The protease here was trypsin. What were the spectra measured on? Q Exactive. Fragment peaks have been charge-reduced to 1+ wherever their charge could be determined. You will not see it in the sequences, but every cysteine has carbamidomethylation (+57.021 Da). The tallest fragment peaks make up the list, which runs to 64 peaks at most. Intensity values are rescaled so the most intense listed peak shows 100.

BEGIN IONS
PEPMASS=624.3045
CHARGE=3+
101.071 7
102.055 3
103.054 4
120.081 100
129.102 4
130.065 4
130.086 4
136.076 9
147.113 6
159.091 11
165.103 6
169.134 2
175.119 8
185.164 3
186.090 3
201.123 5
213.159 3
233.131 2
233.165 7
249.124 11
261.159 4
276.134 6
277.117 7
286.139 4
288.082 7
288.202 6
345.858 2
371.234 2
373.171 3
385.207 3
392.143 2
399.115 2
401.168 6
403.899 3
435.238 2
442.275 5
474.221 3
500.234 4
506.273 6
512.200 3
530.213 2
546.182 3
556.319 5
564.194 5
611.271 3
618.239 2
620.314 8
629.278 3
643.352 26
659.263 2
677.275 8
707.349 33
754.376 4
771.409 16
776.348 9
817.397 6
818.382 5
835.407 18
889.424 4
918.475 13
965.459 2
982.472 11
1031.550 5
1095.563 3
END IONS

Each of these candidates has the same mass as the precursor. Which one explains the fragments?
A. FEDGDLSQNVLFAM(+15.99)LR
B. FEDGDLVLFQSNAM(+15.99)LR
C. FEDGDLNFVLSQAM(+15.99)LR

Answer: B
Matches among the b and y ions: 8 for A, 15 for B and 8 for C.

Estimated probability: 99%
Annotation: 101.071 (imm(Q)), 102.055 (imm(E)), 120.081 (imm(F)), 175.119 (y1), 185.164 (internal LV-CO), 213.159 (internal LV), 233.165 (internal LF-CO), 249.124 (a2), 261.159 (internal LF), 276.134 (internal FQ), 277.117 (b2), 286.139 (internal GDL), 288.082 (internal DGD), 288.202 (y2), 385.207 (internal GDLV), 392.143 (b3), 401.168 (internal DGDL), 435.238 (y3), 442.275 (y4-CH4SO), 506.273 (y4), 546.182 (b5-H2O), 556.319 (y5-CH4SO), 564.194 (b5), 620.314 (y5), 643.352 (y6-CH4SO), 659.263 (b6-H2O), 677.275 (b6), 707.349 (y6), 771.409 (y7-CH4SO), 776.348 (b7), 817.397 (y7-H2O), 818.382 (y7-NH3), 835.407 (y7), 889.424 (b8), 918.475 (y8-CH4SO), 965.459 (y8-NH3), 982.472 (y8), 1095.563 (y9)